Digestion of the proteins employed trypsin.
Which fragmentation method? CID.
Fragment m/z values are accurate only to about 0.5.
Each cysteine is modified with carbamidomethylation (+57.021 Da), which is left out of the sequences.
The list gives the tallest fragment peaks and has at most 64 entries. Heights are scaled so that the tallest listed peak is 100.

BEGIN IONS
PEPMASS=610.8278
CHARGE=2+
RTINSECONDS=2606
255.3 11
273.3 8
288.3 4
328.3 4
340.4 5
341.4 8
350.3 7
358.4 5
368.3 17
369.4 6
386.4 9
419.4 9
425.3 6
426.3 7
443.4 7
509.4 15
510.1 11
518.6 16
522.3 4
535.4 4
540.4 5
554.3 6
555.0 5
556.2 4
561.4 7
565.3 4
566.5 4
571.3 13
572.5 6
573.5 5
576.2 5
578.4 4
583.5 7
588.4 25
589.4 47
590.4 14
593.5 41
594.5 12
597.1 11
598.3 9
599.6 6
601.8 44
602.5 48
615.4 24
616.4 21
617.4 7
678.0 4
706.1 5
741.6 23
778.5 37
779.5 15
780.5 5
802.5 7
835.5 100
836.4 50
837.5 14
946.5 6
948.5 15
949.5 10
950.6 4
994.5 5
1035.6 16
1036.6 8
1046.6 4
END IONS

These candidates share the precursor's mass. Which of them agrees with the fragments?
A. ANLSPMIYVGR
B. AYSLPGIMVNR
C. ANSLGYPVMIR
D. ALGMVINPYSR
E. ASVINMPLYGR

Option C. Match counts for b and y ions: 6 for A, 2 for B, 13 for C, 5 for D and 4 for E.

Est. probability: 0.99
Peak labels:
835.5	y7
836.4	y7 isotope
601.8	prec-H2O++
778.5	y6
588.4	b6-H2O
615.4	y5
368.3	b4-H2O
518.6	y9++ or y4
1035.6	y9
509.4	y9-H2O++
779.5	y6 isotope
948.5	y8
255.3	b3-H2O
949.5	y8 isotope
386.4	b4
419.4	y3
598.3	y5-NH3
1036.6	y9 isotope
273.3	b3
802.5	b8
426.3	b5-NH3
443.4	b5
425.3	b5-H2O
288.3	y2
1046.6	b10